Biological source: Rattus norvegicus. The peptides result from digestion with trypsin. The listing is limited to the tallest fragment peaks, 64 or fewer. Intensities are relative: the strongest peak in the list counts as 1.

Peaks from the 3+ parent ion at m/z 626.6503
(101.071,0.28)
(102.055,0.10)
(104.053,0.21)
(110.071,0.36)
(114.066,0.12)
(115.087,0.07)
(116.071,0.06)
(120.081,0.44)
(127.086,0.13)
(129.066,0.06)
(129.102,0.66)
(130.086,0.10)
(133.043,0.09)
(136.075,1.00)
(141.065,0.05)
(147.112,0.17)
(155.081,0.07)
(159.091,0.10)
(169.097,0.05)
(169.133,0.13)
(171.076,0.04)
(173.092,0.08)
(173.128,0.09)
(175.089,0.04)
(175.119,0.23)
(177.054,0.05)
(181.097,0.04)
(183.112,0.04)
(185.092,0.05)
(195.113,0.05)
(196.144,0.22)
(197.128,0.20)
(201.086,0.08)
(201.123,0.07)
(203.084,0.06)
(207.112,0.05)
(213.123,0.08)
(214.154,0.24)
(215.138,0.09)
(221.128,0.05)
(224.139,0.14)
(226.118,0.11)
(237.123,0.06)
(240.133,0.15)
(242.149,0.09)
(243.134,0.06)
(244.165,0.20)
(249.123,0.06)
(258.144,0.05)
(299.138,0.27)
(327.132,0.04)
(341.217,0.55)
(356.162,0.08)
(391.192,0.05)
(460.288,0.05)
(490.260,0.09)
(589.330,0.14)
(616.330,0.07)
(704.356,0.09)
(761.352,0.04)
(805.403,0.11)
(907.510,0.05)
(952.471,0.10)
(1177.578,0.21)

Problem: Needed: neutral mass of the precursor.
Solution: Taking the proton mass 1.00728 off the m/z and then multiplying by 3 gives 1876.929 Da.

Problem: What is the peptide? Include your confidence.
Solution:
1. QLMAEKPQFTDVVSER (99%)

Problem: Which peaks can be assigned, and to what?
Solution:
175.119 → y1
391.192 → y3
490.260 → y4
589.330 → y5
704.356 → y6
805.403 → y7
952.471 → y8
1177.578 → y10
242.149 → b2
237.123 → y4-NH3++
224.139 → b2-H2O
356.162 → b3-NH3
101.071 → a1
214.154 → a2
102.055 → Imm-E
104.053 → Imm-M
120.081 → Imm-F

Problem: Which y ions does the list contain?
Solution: y1, y3, y4, y5, y6, y7, y8 and y10.

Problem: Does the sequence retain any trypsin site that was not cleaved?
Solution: The peptide contains none.